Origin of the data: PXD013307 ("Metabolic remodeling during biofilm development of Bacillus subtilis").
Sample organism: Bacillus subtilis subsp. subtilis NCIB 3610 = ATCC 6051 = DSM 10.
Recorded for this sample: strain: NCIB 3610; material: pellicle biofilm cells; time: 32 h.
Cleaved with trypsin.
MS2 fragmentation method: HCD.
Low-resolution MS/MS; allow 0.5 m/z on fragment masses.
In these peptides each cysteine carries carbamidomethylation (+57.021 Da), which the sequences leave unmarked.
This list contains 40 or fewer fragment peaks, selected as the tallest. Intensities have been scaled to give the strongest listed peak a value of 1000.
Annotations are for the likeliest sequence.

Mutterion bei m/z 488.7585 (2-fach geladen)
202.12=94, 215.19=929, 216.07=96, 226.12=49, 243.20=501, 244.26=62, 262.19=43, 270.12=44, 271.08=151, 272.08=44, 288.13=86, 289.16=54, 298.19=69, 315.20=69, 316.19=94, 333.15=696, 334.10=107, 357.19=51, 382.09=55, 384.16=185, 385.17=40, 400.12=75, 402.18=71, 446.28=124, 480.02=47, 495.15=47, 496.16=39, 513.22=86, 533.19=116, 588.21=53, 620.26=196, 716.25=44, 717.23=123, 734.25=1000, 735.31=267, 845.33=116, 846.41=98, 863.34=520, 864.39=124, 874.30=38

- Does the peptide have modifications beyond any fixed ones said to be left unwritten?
  No, nothing to report.

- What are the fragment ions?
  333.15 y_2
446.28 y_3
533.19 y_4
620.26 y_5
734.25 y_6
863.34 y_7
243.20 b_2
357.19 b_3
315.20 y_2-H2O
316.19 y_2-NH3
716.25 y_6-H2O
717.23 y_6-NH3
845.33 y_7-H2O
513.22 b_5-H2O
215.19 a_2
735.31 y_6 iso1
864.39 y_7 iso1

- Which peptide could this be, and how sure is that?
  LENSSIWK, probability 99%

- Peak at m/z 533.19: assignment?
  The signal at m/z 533.19 corresponds to y_4, namely the last 4 residues (SIWK), charge 1+.